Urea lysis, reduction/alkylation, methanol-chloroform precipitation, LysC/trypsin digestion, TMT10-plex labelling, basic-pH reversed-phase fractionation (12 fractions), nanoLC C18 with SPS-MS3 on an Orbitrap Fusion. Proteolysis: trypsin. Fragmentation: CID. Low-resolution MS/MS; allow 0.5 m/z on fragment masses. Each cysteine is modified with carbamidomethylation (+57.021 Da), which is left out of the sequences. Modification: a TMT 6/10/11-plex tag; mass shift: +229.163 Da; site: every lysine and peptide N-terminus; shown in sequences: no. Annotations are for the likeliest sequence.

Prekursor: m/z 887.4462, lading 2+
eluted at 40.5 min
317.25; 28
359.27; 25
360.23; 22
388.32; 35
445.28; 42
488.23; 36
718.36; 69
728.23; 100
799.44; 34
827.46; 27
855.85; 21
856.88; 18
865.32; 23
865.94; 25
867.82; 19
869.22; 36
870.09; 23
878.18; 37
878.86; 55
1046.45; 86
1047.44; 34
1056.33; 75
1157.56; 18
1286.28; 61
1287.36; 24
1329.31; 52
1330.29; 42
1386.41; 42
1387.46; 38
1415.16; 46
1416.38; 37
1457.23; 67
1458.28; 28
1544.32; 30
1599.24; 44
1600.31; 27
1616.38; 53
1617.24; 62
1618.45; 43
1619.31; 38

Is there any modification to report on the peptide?
None.

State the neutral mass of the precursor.
Result 1772.878 Da; calc: (m/z − 1.00728) × 2.

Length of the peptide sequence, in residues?
Its length is 15 residues.

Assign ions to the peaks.
359.27 y3 +LAR, 488.23 y4 +E, 718.36 y6 +TE, 1046.45 y9 +AQE, 1329.31 y12 +PGE, 1386.41 y13 +G, 1457.23 y14 +A, 317.25 b1 +S, 388.32 b2 +A, 445.28 b3 +G, 728.23 b6 +PGE, 799.44 b7 +A, 1056.33 b9 +QE, 1157.56 b10 +T, 1286.28 b11 +E, 878.18 p-18^2, 1047.44 y9+i, 1287.36 b11+i, 1330.29 y12+i, 1387.46 y13+i, 1458.28 y14+i

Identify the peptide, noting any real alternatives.
* SAGPGEAQETEELAR (prob. 99%)